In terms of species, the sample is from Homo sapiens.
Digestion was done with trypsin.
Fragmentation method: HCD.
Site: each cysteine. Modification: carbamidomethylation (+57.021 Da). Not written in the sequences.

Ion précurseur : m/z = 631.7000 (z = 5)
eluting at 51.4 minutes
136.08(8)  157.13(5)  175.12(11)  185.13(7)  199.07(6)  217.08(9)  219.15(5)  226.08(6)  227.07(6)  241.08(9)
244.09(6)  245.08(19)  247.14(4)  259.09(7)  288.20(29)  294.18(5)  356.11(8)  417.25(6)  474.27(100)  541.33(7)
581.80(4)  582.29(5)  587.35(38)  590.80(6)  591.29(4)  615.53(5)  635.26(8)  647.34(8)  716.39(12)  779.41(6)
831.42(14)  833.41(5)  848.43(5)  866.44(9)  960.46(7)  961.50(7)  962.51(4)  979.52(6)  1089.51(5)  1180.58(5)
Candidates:
- IAESHLQSISNLNENQASEEEDELGELR | 0.99
Mods: none; Mass error: -2.0 ppm; Share of listed intensity explained: 86%; Cleavages seen: 15 of 27; Source protein: Protein phosphatase 1 regulatory subunit 1B (PPP1R1B, Q9UD71); Species: Homo sapiens; Precursor neutral mass: 3153.464 Da; Order not shown by the fragments: I1-A2, E3-Q7, S10-N11, N13-E19
Annotation: 175.12 = y1 | 288.20 = y2 | 417.25 = y3 | 474.27 = y4 | 587.35 = y5 | 294.18 = y5++ | 716.39 = y6 | 831.42 = y7 | 960.46 = y8 | 1089.51 = y9 | 185.13 = b2 | 779.41 = b7 | 866.44 = b8 | 979.52 = b9 | 1180.58 = b11 | 590.80 = b11++ | 647.34 = b12++ | 848.43 = b8-H2O | 961.50 = b9-H2O | 581.80 = b11-H2O++ | 582.29 = b11-NH3++ | 157.13 = a2 | 199.07 = int ES-H2O | 217.08 = int ES | 226.08 = int NE-H2O | 227.07 = int ED-H2O | 241.08 = int EE-H2O | 244.09 = int NE | 245.08 = int ED | 259.09 = int EE